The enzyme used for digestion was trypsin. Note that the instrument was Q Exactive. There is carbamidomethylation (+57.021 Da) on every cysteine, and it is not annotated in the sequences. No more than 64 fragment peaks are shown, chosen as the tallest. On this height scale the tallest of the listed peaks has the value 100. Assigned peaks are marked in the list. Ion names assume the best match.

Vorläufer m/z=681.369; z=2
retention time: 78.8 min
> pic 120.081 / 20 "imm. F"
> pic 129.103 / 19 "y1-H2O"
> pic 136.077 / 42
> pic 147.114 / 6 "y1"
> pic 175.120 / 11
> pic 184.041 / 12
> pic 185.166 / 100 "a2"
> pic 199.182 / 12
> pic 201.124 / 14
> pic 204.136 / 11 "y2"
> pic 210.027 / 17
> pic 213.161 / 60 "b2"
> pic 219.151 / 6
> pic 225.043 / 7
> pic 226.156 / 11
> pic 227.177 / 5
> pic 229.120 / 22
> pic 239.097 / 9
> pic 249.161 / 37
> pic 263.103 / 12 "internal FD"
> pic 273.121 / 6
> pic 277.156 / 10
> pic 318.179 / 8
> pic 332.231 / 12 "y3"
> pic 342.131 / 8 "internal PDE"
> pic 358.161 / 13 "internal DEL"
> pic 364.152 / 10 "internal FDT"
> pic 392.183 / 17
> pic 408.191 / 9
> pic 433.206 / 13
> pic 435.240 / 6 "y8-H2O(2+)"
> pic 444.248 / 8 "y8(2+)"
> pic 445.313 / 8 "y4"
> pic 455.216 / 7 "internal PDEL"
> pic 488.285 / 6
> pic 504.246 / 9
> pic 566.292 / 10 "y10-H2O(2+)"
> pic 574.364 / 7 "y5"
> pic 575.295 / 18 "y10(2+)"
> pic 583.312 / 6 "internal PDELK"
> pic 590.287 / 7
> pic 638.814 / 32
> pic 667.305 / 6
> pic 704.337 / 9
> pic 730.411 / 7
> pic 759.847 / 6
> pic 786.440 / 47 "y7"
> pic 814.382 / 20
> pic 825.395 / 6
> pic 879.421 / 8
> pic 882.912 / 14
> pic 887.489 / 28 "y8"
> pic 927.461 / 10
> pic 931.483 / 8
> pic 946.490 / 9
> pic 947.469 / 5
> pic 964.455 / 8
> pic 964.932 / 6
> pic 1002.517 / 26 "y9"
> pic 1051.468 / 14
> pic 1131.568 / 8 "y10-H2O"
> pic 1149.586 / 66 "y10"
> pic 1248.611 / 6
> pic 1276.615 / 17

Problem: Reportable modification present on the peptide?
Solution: The answer is no.

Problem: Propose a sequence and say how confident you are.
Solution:
1) IVFDTPDELKGK | confident, 99%

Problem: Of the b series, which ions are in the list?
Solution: b2.

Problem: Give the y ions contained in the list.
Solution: y1, y2, y3, y4, y5, y7, y8, y9 and y10.